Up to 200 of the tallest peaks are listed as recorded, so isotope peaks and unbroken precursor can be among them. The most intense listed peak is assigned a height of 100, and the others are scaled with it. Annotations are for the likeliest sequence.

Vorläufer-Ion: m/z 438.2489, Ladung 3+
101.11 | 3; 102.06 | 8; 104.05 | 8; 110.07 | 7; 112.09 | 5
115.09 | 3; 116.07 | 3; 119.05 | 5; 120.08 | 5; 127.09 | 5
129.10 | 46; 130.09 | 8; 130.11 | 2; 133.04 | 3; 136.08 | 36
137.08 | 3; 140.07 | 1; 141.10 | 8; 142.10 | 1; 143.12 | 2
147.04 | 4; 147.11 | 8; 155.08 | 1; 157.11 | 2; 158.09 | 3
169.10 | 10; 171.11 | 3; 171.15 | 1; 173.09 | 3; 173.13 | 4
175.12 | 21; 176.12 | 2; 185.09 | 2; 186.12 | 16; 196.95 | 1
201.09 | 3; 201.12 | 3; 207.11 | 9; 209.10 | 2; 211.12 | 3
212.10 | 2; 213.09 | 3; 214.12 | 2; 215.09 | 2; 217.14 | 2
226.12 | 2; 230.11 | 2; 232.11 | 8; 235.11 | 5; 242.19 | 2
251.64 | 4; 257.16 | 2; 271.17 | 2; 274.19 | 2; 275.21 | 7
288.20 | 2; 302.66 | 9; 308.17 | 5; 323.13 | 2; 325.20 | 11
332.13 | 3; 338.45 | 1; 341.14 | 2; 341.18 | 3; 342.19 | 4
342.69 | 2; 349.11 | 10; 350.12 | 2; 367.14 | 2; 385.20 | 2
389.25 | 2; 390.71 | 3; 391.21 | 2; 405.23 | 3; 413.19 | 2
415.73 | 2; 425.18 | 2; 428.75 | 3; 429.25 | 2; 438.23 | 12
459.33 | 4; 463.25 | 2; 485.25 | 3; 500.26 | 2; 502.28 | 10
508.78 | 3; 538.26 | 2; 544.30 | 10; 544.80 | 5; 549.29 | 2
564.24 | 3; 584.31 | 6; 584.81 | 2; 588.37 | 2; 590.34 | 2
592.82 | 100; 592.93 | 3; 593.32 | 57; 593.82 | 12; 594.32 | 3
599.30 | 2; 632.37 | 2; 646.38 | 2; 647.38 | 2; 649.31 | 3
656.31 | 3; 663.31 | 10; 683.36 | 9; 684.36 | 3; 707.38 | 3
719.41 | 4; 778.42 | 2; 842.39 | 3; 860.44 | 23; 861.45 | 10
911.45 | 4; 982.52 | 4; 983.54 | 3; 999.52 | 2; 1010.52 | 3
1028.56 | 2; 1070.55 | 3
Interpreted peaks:
- 101.11: a1
- 104.05: Imm-M
- 112.09: Imm-R-NH3
- 120.08: Imm-F
- 157.11: y1-H2O
- 158.09: y1-NH3
- 175.12: y1
- 176.12: y1 isotope
- 251.64: y4++
- 257.16: y2-NH3
- 274.19: y2
- 325.20: int. PAR
- 405.23: y3
- 485.25: y4-NH3
- 500.26: y8-NH3++
- 502.28: y4
- 508.78: y8++
- 544.30: y9++
- 544.80: y9++ isotope
- 584.31: y10-NH3++
- 584.81: y10-NH3++ isotope
- 592.82: y10++
- 593.32: y10++ isotope
- 593.82: y10++ 2nd isotope
- 594.32: y10++ 3rd isotope
- 599.30: y5-NH3
- 683.36: int. PARPFN
- 684.36: int. PARPFN isotope
- 860.44: y7
- 861.45: y7 isotope
- 999.52: y8-NH3
- 1070.55: y9-NH3
Leading candidate: KPARPFNPMVR (0.99)
Mass error: +1.1 ppm; Share of listed intensity explained: 46%; Bonds covered: 8 of 10; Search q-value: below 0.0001; Stretches of unproven order: P5-N7

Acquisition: Species sampled: Echinococcus multilocularis. Experimental condition: material: metacestode vesicle tissue; method: nanoLC C18, Q Exactive, data-dependent label-free. Digestion of the proteins employed trypsin. MS/MS fragmentation: HCD.